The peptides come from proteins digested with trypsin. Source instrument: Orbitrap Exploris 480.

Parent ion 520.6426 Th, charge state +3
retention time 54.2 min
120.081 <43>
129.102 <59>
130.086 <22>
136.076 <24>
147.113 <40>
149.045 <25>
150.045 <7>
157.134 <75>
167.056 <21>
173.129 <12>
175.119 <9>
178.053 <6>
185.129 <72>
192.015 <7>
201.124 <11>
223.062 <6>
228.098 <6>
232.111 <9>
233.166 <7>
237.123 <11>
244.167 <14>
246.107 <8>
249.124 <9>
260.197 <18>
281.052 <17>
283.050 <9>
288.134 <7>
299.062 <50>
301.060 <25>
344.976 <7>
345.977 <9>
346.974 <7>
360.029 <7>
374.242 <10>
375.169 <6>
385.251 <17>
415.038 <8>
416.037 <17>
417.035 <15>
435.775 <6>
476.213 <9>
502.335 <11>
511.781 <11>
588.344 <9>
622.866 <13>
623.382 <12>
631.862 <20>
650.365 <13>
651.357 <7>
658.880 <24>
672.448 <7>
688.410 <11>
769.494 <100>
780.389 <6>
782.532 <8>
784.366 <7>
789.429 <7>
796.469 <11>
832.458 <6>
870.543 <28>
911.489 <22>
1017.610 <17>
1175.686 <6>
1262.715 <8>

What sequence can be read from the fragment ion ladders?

Charge 3+ and m/z 520.6426 put the neutral mass of the precursor at 1558.906 Da.

y series, C-terminal end first, starting from the mass of water plus a proton (19.018):
y1 147.113: +128.095 = K
y2 260.197: +113.084 = L/I
y? 374.242: +114.045 = possibly N, or G + G
y? 502.335: +128.093 = K
y? 672.448: +170.113 = a gap consistent with A + V, or G + L/I
y? 769.494: +97.046 = P
y? 870.543: +101.049 = T
y? 1017.610: +147.067 = F
y? 1175.686: +158.076 = a gap consistent with A + S, or G + T
y? 1262.715: +87.029 = S
Subtract the last y ion from the whole peptide (MH+): 297.20 = a stretch of undetermined residues

With a proton (1.007) as the starting point, the b ladder from the N-terminus reads:
b2 185.129: +184.122 = a gap consistent with A + L/I
b4 385.251: +200.122 = a gap consistent with L/I + S, or T + V

Given the precursor mass, the b ion at 185.129 and the y ion at 1262.715 break bonds that are 113.08 apart: L/I

The steps fix {184.122}LS{158.076}FTP{170.113}K{114.045}LK, where a mass stands for residues that they leave open. Each L may be isoleucine.

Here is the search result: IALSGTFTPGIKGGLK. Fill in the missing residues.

IA weighs 184.121, for the gap of 184.122.
GT weighs 158.069, for the gap of 158.076.
GI weighs 170.106, for the gap of 170.113.
GG weighs 114.043, for the gap of 114.045.
The whole peptide comes to 1558.908 Da, against 1558.906 measured.

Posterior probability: 99%
What each peak is:
147.113: y1
260.197: y2
374.242: y4
502.335: y5
672.448: y7
769.494: y8
870.543: y9
435.775: y9 2+
1017.610: y10
1175.686: y12
588.344: y12 2+
1262.715: y13
631.862: y13 2+
688.410: y14 2+
185.129: b2
385.251: b4
129.102: y1-H2O
130.086: y1-NH3
157.134: a2
173.129: internal-LS-CO
201.124: internal-LS
228.098: internal-SGT-H2O
246.107: internal-SGT
249.124: internal-TF
120.081: Imm-F